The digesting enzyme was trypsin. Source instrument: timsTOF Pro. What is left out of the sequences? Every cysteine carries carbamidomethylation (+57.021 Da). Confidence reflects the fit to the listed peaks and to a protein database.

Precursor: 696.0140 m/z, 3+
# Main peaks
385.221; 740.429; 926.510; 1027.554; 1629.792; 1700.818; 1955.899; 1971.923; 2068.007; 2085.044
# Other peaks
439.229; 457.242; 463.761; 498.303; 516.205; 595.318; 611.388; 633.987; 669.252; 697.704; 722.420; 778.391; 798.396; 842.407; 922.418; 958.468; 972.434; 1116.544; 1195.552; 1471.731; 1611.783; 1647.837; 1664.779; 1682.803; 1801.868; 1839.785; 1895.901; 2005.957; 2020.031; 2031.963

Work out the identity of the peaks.
y3 = 385.22 | b5-H2O = 439.23 | b5 = 457.24 | y7²⁺ = 463.76 | y4 = 498.30 | y5 = 611.39 | y6-H2O = 722.42 | y6 = 740.43 | y15-NH3²⁺ = 842.41 | y7 = 926.51 | y17²⁺ = 958.47 | b10 = 972.43 | y8 = 1027.55 | y12 = 1471.73 | y14-H2O = 1611.78 | y14 = 1629.79 | y15-H2O = 1682.80 | y15 = 1700.82 | y16 = 1801.87 | y18-NH3 = 1955.90

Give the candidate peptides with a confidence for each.
- LGNTAGTENNSTWELIHTK 99%